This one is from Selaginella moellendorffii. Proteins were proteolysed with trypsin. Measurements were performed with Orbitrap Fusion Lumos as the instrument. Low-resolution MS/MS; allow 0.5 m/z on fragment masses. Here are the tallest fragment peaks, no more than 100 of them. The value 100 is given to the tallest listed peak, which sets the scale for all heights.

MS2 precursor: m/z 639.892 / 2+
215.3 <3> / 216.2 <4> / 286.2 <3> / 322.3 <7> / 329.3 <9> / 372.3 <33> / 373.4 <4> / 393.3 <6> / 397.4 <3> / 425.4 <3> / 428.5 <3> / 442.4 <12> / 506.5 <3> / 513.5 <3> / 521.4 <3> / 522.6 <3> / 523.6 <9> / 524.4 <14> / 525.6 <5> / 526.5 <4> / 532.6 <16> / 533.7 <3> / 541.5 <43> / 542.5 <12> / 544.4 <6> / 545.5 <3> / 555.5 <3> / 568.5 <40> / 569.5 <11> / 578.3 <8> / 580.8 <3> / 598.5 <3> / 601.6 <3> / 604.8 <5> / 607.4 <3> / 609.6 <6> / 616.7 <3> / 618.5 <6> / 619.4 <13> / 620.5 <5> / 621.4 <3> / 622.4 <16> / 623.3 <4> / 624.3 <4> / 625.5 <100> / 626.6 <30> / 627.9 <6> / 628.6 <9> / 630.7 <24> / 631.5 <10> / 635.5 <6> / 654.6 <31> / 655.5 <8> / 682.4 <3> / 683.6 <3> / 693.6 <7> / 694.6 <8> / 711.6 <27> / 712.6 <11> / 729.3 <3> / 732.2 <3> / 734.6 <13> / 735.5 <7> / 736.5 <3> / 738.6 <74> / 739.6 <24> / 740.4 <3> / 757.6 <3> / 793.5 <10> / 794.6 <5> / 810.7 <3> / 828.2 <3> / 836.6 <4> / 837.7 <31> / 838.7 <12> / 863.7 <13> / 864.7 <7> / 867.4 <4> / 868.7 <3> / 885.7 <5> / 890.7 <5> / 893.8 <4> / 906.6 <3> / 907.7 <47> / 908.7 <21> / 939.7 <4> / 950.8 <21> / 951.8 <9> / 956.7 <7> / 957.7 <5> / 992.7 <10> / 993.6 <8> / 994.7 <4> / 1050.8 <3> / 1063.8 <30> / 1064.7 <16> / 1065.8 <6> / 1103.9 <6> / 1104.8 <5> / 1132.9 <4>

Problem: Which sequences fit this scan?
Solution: TNILVIGPVPGAK
Probability: 0.99
Lower-ranked matches: none in contention

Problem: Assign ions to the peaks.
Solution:
ion	m/z
b2	216.2
b3	329.3
y4	372.3
y4 M+1	373.4
b4-NH3	425.4
b4	442.4
a5	513.5
b5-H2O	523.6
b5-NH3	524.4
b5-NH3 M+1	525.6
y11++	532.6
b5	541.5
b5 M+1	542.5
y6	568.5
y6 M+1	569.5
y7	625.5
y7 M+1	626.6
b6	654.6
b6 M+1	655.5
b7-H2O	693.6
b7-NH3	694.6
b7	711.6
b7 M+1	712.6
y8	738.6
y8 M+1	739.6
y9	837.7
y9 M+1	838.7
b9-NH3	890.7
b9	907.7
b9 M+1	908.7
y10	950.8
y10 M+1	951.8
y11	1063.8
y11 M+1	1064.7
b12	1132.9

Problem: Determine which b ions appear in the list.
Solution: b2, b3, b4, b5, b6, b7, b9 and b12.